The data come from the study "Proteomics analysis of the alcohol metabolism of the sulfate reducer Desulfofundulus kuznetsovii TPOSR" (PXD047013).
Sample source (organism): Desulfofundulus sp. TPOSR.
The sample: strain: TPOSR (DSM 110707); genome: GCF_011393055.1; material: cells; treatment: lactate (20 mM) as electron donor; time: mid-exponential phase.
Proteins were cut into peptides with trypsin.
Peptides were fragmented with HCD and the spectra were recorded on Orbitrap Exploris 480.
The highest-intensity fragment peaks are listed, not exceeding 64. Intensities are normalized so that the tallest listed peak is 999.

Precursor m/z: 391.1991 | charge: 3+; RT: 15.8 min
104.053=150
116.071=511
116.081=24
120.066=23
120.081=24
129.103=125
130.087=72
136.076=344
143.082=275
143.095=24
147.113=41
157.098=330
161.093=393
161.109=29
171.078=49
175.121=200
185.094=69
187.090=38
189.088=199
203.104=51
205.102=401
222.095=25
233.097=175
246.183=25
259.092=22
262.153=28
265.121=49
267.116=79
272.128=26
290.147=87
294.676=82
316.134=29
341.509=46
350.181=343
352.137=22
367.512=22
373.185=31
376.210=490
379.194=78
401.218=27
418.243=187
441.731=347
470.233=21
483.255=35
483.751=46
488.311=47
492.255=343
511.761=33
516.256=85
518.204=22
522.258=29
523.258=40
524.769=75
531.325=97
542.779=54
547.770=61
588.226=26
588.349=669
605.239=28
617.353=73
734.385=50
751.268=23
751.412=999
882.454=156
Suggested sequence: STTMYGLKDR
Certainty: 99%
Modified residues: none; Mass error: +4.4 ppm; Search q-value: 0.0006; Neutral mass: 1170.575 Da
Fragment ions: {"Imm-M": 104.05, "Imm-Y": 136.08, "a_2": 161.09, "b_2-H2O": 171.08, "y_1": 175.12, "internal-TT-H2O": 185.09, "b_2": 189.09, "internal-TT": 203.10, "internal-TM-CO": 205.10, "internal-TM": 233.10, "b_3-H2O": 272.13, "y_2": 290.15, "y_5²⁺": 294.68, "internal-MYG": 352.14, "y_6²⁺": 376.21, "y_3-NH3": 401.22, "y_3": 418.24, "b_8²⁺": 441.73, "y_8-H2O²⁺": 483.26, "y_8²⁺": 492.26, "y_4": 531.33, "y_9²⁺": 542.78, "y_5": 588.35, "y_6-NH3": 734.39, "y_6": 751.41, "b_8": 882.45}